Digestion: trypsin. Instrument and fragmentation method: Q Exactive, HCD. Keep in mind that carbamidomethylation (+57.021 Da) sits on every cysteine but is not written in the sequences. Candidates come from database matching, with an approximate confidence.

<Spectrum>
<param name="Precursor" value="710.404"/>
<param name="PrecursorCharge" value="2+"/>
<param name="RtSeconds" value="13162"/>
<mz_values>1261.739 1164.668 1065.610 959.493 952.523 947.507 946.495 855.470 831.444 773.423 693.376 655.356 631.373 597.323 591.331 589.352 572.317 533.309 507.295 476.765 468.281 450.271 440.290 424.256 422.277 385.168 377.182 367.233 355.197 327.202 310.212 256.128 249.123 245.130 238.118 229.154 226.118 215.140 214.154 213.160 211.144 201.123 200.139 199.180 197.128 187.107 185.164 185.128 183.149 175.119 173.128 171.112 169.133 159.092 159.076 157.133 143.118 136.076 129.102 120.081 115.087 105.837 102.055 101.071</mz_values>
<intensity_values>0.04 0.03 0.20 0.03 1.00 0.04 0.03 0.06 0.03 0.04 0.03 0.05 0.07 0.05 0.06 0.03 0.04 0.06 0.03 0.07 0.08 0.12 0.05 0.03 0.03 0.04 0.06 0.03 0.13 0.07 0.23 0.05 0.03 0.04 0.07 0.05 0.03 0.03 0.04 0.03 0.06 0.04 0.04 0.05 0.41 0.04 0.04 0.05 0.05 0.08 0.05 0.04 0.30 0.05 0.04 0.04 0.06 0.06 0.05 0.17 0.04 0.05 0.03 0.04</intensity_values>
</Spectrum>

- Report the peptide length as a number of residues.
  A total of 13 residues.

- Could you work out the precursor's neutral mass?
  1418.793 Da. Working: subtract the proton mass 1.00728 from the m/z, then multiply by 2.

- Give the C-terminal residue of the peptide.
  R (arginine).

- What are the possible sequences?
  * GTPVLPSIYGLFR (prob. 99%)

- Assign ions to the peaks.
  952.52: y8, 197.13: internal PV, 169.13: internal PV-CO, 310.21: internal PVL, 1065.61: y9, 120.08: F immonium, 355.20: b4, 450.27: b5-H2O, 175.12: y1, 468.28: b5, 631.37: y11(2+), 327.20: a4, 238.12: b3-H2O, 476.77: y8(2+), 143.12: internal GL-CO, 211.14: internal LP, 136.08: Y immonium, 533.31: y9(2+), 855.47: y7, 256.13: b3, 440.29: a5, 183.15: internal LP-CO, 655.36: y5, 173.13: internal SI-CO, 201.12: internal SI, 171.11: internal GL, 185.16: internal VL-CO, 159.08: b2, 1261.74: y11, 1164.67: y10, 213.16: internal VL

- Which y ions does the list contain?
  y1, y5, y7, y8, y9, y10 and y11.

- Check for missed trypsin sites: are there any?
  None.